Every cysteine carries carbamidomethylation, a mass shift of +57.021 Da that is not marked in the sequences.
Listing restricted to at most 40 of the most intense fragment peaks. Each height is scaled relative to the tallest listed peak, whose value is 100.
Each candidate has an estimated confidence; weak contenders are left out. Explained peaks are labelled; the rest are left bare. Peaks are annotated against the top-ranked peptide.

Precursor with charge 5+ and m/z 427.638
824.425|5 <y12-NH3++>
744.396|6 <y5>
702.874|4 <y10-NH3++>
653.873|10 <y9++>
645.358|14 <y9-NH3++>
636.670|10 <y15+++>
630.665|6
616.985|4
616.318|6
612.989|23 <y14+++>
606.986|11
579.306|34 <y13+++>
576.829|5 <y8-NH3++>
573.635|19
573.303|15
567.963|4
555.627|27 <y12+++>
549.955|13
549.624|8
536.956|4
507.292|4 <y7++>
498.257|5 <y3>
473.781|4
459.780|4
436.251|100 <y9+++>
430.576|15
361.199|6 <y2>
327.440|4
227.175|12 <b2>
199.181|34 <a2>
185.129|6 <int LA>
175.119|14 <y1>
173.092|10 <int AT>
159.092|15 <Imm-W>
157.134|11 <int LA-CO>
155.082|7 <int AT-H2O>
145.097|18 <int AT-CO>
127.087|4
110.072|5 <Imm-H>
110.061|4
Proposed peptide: ILATAGWDHRIRVFHWR (confident)
Mods: none
Formula: C100H148N32O21
Monoisotopic mass: 2133.1497 Da
Intensity explained: 76%
Cleavages seen: 10 of 16
Taxon: Homo sapiens
Observed mass: 2133.154 Da
Residues the ladder does not order: G6-D8, H9-R10, I11-R12, V13-F14

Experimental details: The origin of the sample is Homo sapiens. The protein sample was treated with trypsin for digestion. Spectra were acquired by HCD fragmentation.